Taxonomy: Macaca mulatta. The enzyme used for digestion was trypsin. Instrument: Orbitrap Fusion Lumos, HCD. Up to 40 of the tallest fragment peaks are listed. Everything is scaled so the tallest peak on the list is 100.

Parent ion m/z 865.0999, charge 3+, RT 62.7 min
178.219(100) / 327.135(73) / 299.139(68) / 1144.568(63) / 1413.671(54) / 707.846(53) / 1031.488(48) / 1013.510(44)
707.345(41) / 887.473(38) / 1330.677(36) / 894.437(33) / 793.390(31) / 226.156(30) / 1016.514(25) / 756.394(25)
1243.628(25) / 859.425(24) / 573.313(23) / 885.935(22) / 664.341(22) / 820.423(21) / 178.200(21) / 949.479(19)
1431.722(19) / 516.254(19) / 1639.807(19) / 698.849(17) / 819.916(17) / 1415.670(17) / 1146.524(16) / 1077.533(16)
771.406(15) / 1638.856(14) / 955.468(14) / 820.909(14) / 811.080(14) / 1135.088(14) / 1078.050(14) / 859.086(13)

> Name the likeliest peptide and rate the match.
YYLQGAKMPKPGLDHTEASFSPR
Probability: 99%

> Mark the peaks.
226.156	internal PK
299.139	a2
327.135	b2
516.254	y9^2
664.341	y6
707.345	y13^2
707.846	y13^2 M+1
756.394	y21^3
793.390	y7
819.916	y15^2
820.423	y15^2 M+1
859.086	parent-H2O^3
859.425	parent-NH3^3
894.437	y8
949.479	y17^2
955.468	b8
1013.510	y19^2
1031.488	y9
1077.533	y20^2
1146.524	y10
1413.671	y13
1638.856	y15
Apparently also in the isolation window: DALTSVQESQVAQQAR [z=2] - y5 573.313, y8 887.473, y9 1016.514, y10 1144.568, y12 1330.677, y13 1431.722